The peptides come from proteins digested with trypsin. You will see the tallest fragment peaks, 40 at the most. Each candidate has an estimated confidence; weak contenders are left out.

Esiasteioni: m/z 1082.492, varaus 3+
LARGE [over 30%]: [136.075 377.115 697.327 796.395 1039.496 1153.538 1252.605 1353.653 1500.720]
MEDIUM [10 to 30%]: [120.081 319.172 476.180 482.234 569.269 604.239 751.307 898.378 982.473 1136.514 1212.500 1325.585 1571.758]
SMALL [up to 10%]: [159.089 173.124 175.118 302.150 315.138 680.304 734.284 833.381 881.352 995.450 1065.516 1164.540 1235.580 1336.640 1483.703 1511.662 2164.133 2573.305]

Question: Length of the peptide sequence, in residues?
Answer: It contains 28 residues.

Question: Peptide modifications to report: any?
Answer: Yes, it bears oxidation on M3.

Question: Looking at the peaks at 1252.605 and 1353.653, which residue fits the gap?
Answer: The match is threonine (T): gap 101.048, residue mass 101.048.

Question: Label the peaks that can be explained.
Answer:
175.118	y1
319.172	y3
482.234	y4
569.269	y5
697.327	y6
796.395	y7
982.473	y8
1039.496	y9
1153.538	y10
1252.605	y11
1353.653	y12
1500.720	y13
1571.758	y14
377.115	b3
476.180	b4
604.239	b5
751.307	b6
898.378	b7
1212.500	b10
1325.585	b11
680.304	y6-NH3
1136.514	y10-NH3
1235.580	y11-NH3
1483.703	y13-NH3
734.284	b6-NH3
881.352	b7-NH3
120.081	Imm-F
136.075	Imm-Y
159.089	Imm-W

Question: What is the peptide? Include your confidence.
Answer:
  NDM(+15.99)VQFFGEQLEGYAFTVNGWVQSYGSR (prob. 0.99)

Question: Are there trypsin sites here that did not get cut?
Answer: No.

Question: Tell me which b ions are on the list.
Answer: b3, b4, b5, b6, b7, b10 and b11.

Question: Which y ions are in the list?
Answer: y1, y3, y4, y5, y6, y7, y8, y9, y10, y11, y12, y13 and y14.

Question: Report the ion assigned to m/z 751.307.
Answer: m/z 751.307 corresponds to b6, i.e. the first 6 residues (NDMVQF), charge 1+.